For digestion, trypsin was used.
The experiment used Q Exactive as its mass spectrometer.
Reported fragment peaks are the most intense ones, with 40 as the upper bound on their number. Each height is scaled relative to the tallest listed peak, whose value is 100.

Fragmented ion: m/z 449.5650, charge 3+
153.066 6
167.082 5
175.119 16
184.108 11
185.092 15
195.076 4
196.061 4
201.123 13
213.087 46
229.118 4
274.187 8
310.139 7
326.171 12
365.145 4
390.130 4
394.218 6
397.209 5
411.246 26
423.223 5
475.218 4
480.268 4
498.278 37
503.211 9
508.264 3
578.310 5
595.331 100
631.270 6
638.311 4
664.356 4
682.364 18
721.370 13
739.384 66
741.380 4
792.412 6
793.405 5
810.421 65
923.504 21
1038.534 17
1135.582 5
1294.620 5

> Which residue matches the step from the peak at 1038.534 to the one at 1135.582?
Spacing 97.048 -> proline (P), residue mass 97.053.

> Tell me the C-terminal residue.
That is arginine (R).

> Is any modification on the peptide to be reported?
No modifications to list.

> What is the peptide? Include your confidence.
#1 NPPDIAGSPSHVR: high

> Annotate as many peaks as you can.
SP-H2O internal (167.08), y1 (175.12), a2 (184.11), SP internal (185.09), b2-NH3 (195.08), DI-CO internal (201.12), PD internal (213.09), DI internal (229.12), y2 (274.19), PPD internal (310.14), PDI internal (326.17), y3-NH3 (394.22), PDIA internal (397.21), y3 (411.25), PPDI internal (423.22), y4-H2O (480.27), y4 (498.28), y5-NH3 (578.31), y5 (595.33), y6-H2O (664.36), y6 (682.36), y7-H2O (721.37), y7 (739.38), y8-H2O (792.41), y8 (810.42), y9 (923.50), y10 (1038.53), y11 (1135.58)

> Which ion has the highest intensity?
The ion y5 accounts for m/z 595.331: the last 5 residues (PSHVR), charge 1+.

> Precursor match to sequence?
Calc. m/z 449.5652, error -0.5 ppm.

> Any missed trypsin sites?
None were missed.

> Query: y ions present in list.
y1, y2, y3, y4, y5, y6, y7, y8, y9, y10 and y11.